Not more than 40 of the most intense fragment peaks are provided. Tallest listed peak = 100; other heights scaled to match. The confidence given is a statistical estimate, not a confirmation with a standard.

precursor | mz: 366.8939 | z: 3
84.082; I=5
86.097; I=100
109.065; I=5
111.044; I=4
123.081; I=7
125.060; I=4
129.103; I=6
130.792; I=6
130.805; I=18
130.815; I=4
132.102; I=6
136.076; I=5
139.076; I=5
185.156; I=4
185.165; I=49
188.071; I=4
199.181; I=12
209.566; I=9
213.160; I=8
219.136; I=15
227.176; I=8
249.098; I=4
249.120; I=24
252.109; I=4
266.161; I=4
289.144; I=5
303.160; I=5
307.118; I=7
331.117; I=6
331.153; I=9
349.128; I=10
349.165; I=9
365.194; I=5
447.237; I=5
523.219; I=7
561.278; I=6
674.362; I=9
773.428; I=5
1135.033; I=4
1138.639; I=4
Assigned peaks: y3 +HKY 447.237, y4 +N 561.278, y5 +I 674.362, y6 +V 773.428, b2 +VL 213.160, a2 185.165, int(LL-CO) 199.181, int(LL) 227.176, int(NH) 252.109, int(HK) 266.161, int(INH) 365.194, Imm-K-NH3 84.082, Imm-L/I 86.097, Imm-Y 136.076
Candidate: VLLVINHKY
Confidence: 99%
Next best: none found
PTMs: none; Chemical formula: C53H87N13O12; Theoretical neutral mass: 1097.6597 Da; Explained intensity: 54%; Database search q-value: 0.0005; From protein: Cell cycle control protein 50A (TMEM30A, Q9NV96); Position in protein: 342-350; Observed mass: 1097.660 Da; Order taken from the database: V1-L2, H7-Y9

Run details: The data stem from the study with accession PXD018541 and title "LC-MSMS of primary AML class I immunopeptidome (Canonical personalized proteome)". The sample originates from Homo sapiens. There was no protease digestion in this experiment. Instrument for these spectra: Q Exactive HF.